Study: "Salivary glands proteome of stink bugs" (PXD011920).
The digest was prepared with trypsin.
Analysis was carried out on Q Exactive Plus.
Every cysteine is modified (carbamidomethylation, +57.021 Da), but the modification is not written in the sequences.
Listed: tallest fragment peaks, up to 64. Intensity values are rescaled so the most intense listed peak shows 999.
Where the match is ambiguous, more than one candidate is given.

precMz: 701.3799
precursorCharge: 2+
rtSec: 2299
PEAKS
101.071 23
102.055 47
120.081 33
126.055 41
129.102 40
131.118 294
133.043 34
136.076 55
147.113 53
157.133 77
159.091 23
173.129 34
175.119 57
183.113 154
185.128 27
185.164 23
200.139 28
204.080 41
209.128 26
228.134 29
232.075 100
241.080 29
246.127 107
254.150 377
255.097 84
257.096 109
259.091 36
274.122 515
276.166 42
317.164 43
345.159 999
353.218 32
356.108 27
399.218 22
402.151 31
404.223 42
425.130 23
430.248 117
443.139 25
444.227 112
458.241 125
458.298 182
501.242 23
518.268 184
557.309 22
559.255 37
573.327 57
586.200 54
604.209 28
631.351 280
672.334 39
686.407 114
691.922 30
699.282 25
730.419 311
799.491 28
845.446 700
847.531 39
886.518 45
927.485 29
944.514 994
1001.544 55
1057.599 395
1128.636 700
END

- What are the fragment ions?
  175.119  y1
276.166  y2
404.223  y3
518.268  y4
631.351  y5
730.419  y6
845.446  y7
944.514  y8
1057.599  y9
1128.636  y10
274.122  b2
345.159  b3
458.241  b4
557.309  b5
672.334  b6
501.242  y4-NH3
927.485  y8-NH3
246.127  a2
317.164  a3
430.248  a4
157.133  int AI-CO
185.128  int AI
200.139  int IN-CO
204.080  int CA-CO
228.134  int IN
232.075  int CA
444.227  int CAIV
101.071  imm. Q
133.043  imm. C(cam)

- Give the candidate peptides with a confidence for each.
  LCAIVDVINQTR
Confidence: 99%

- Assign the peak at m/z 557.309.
  Assignment for m/z 557.309: b5, i.e. the first 5 residues (LCAIV), charge 1+.

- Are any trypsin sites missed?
  No missed sites.

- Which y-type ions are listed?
  y1, y2, y3, y4, y5, y6, y7, y8, y9 and y10.

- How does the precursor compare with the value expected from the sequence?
  m/z (calc) = 701.3796; error = +0.5 ppm.